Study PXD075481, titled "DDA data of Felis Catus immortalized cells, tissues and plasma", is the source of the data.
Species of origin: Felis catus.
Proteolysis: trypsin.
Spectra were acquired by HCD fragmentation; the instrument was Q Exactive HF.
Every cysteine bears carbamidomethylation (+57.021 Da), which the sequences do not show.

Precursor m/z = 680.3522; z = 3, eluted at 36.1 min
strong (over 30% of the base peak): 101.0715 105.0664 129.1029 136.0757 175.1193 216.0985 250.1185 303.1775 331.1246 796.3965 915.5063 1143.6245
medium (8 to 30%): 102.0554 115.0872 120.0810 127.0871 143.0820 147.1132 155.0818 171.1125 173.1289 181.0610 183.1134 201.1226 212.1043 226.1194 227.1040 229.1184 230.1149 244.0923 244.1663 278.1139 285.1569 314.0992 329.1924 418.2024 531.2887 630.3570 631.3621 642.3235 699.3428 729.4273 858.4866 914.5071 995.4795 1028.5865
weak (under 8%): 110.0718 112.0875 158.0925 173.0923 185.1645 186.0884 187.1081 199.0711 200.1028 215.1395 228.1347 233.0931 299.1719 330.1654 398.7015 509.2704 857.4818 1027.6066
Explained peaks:
mz,ion
175.1193,y1 +R
329.1924,y3 +GP
642.3235,y6 +PSE
699.3428,y7 +G
796.3965,y8 +P
398.7015,y8^2+
143.0820,b2 +AA
230.1149,b3 +S
158.0925,y1-NH3
212.1043,b3-H2O
115.0872,a2
299.1719,internal VAQ
330.1654,internal SLE
101.0715,imm. Q
102.0554,imm. E
112.0875,imm. R-NH3
Plausible peptides: {"AASISSVSLEVAQPGPSEGPR": "strong, 90%"}
Modifications: none
Chemical formula: C86H143N25O32
Theoretical neutral mass: 2038.0331 Da
Mass error: +0.8 ppm
Share of listed intensity explained: 25%
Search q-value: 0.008
Protein: Heparan sulfate proteoglycan 2 (HSPG2, A0ABI8AJX6)
Residues: 1520-1540
Species: Felis catus
Neutral mass: 2038.035 Da
Stretches of unproven order: I4-Q13, P16-E18, G19-P20
Looks chimeric with: SQDLGQVVLDAGR, 2+, precursor 679.35. Ions: b2 216.0985, y3 303.1775, b3 331.1246, y4 418.2024, y5 531.2887, y6 630.3570, y7 729.4273, y8 857.4818, y9 914.5071